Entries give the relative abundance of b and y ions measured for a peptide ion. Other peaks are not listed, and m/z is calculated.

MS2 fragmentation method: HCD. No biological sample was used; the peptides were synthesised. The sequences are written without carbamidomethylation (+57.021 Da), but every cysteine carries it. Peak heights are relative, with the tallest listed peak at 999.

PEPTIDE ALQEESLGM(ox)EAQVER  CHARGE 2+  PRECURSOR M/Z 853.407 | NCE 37
[
175.119 = 999 y1
185.128 = 714 b2
304.162 = 514 y2
313.187 = 599 b3
403.230 = 542 y3
442.230 = 257 b4
531.289 = 428 y4
568.274 = 86 y10++
571.272 = 57 b5
602.326 = 913 y5
658.304 = 57 b6
697.317 = 57 y12++
731.368 = 657 y6
878.404 = 171 y7
935.425 = 942 y8
1048.509 = 257 y9
1135.541 = 428 y10
1264.584 = 228 y11
1393.626 = 171 y12
]

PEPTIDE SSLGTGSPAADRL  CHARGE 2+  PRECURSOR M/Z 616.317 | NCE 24
[
175.071 = 89 b2
288.155 = 89 b3
288.203 = 51 y2
321.682 = 25 y6++
345.177 = 164 b4
403.230 = 51 y3
444.233 = 25 y9++
446.225 = 126 b5
472.743 = 89 y10++
474.267 = 76 y4
503.246 = 38 b6
529.285 = 303 y11++
545.304 = 38 y5
572.801 = 25 y12++
590.278 = 114 b7
642.357 = 999 y6
729.389 = 215 y7
758.368 = 13 b9
786.410 = 632 y8
887.458 = 278 y9
944.480 = 557 y10
1057.564 = 38 y11
]

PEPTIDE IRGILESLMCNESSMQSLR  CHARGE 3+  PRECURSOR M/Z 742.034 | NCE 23
[
175.119 = 230 y1
288.203 = 58 y2
375.235 = 346 y3
385.232 = 38 b7++
440.298 = 38 b4
441.774 = 115 b8++
503.294 = 307 y4
507.294 = 173 b9++
526.245 = 96 y9++
553.382 = 96 b5
587.310 = 135 b10++
606.261 = 365 y10++
634.334 = 269 y5
644.331 = 154 b11++
671.781 = 173 y11++
682.425 = 135 b6
708.852 = 749 b12++
721.366 = 615 y6
752.368 = 230 b13++
769.457 = 250 b7
771.839 = 38 y13++
795.884 = 38 b14++
808.398 = 999 y7
861.405 = 38 b15++
882.541 = 634 b8
925.434 = 96 b16++
937.441 = 269 y8
949.444 = 96 y16++
968.950 = 38 b17++
1013.581 = 423 b9
1051.484 = 307 y9
1173.612 = 115 b10
1211.514 = 327 y10
]

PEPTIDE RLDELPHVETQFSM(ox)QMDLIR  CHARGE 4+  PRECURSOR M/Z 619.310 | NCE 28
[
175.119 = 241 y1
288.203 = 103 y2
385.219 = 69 b3
401.287 = 207 y3
431.233 = 241 b7++
461.728 = 138 y7++
480.767 = 103 b8++
505.244 = 34 y8++
514.262 = 69 b4
516.314 = 586 y4
518.263 = 103 b13+++
545.288 = 241 b9++
567.275 = 103 b14+++
595.812 = 276 b10++
627.346 = 241 b5
647.354 = 689 y5
659.841 = 999 b11++
724.399 = 34 b6
733.375 = 620 b12++
775.413 = 586 y6
776.891 = 241 b13++
850.409 = 103 b14++
861.458 = 69 b7
914.438 = 69 b15++
922.448 = 172 y7
960.526 = 69 b8
1009.481 = 69 y8
]

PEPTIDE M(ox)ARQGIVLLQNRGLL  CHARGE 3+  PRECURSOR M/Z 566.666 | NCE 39
[
132.102 = 230 y1
219.080 = 20 b2
245.186 = 40 y2
252.123 = 30 b4++
280.634 = 180 b5++
337.176 = 150 b6++
375.181 = 70 b3
386.710 = 70 b7++
407.251 = 10 y7++
443.252 = 20 b8++
458.309 = 80 y4
503.239 = 40 b4
560.261 = 539 b5
572.352 = 440 y5
673.345 = 919 b6
698.896 = 40 b12++
700.410 = 999 y6
727.406 = 70 b13++
772.413 = 739 b7
783.948 = 10 b14++
813.494 = 819 y7
885.497 = 210 b8
926.578 = 380 y8
998.582 = 20 b9
1025.647 = 100 y9
]

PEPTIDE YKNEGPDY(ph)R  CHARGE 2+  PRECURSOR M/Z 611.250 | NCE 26
[
175.119 = 90 y1
292.166 = 490 b2
406.208 = 120 b3
418.149 = 549 y2
465.671 = 10 y7++
529.719 = 320 y8++
535.251 = 150 b4
592.273 = 50 b5
630.228 = 170 y4
687.250 = 589 y5
804.352 = 370 b7
816.292 = 170 y6
930.335 = 999 y7
1047.382 = 10 b8
]

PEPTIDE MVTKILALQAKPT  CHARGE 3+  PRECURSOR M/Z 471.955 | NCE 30
[
120.066 = 500 y1
217.118 = 999 y2
231.116 = 190 b2
272.658 = 50 y5++
329.200 = 100 y6++
345.213 = 150 y3
416.250 = 300 y4
460.259 = 90 b4
541.850 = 50 y10++
544.309 = 430 y5
573.343 = 90 b5
592.374 = 170 y11++
641.908 = 70 y12++
657.393 = 190 y6
686.427 = 100 b6
728.430 = 160 y7
757.464 = 380 b7
841.514 = 160 y8
954.598 = 70 y9
]

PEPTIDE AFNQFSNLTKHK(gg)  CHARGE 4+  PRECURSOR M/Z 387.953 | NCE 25
[
219.113 = 450 b2
261.156 = 230 y1
314.182 = 200 y4++
333.156 = 170 b3
363.533 = 50 y8+++
370.724 = 310 y5++
398.215 = 260 y2
427.746 = 340 y6++
461.214 = 320 b4
471.262 = 999 y7++
526.310 = 170 y3
544.796 = 549 y8++
608.283 = 120 b5
608.825 = 200 y9++
627.357 = 500 y4
665.847 = 110 y10++
740.441 = 160 y5
854.484 = 50 y6
]

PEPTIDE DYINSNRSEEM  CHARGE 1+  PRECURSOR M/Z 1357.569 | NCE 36
[
279.098 = 999 b2
392.182 = 450 b3
408.144 = 40 y3
495.176 = 90 y4
506.225 = 230 b4
593.257 = 180 b5
651.277 = 350 y5
707.299 = 70 b6
765.320 = 200 y6
852.352 = 240 y7
863.401 = 420 b7
1079.479 = 270 y9
1208.518 = 140 b10
1242.542 = 380 y10
]